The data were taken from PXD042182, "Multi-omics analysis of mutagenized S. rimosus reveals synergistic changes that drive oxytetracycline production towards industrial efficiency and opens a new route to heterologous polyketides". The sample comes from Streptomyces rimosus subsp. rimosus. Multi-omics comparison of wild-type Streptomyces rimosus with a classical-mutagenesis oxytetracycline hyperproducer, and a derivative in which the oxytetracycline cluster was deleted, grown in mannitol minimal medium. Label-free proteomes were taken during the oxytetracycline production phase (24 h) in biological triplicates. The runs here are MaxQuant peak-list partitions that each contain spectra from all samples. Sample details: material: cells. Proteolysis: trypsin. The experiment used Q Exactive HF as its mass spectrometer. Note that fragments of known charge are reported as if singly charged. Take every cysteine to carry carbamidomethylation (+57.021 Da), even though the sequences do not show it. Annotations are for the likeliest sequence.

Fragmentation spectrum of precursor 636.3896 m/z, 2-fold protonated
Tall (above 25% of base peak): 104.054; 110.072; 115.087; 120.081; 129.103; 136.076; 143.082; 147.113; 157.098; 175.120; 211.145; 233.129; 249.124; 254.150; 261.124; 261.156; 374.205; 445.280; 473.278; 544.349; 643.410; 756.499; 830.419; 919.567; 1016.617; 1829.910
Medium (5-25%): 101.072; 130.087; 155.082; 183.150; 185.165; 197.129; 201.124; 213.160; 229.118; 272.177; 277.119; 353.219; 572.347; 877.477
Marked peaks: y1 +K 147.113; y2 +N 261.156; y4 +AL 445.280; y5 +V 544.349; y6 +V 643.410; y7 +I 756.499; y8 +Y 919.567; y9 +P 1016.617; b2 +VG 157.098; b4 +VP 353.219; y1-NH3 130.087; a2 129.103; internal IV-CO 185.165; internal VP 197.129; internal IV 213.160; internal PY-CO 233.129; internal GVP 254.150; internal PY 261.124; internal VPYI 473.278; internal PYIVV 572.347; imm. Y 136.076
What it could be:
1. VGVPYIVVALNK (confidence 99%)
Intensity explained: 61%
Backbone bonds with an ion: 9 of 11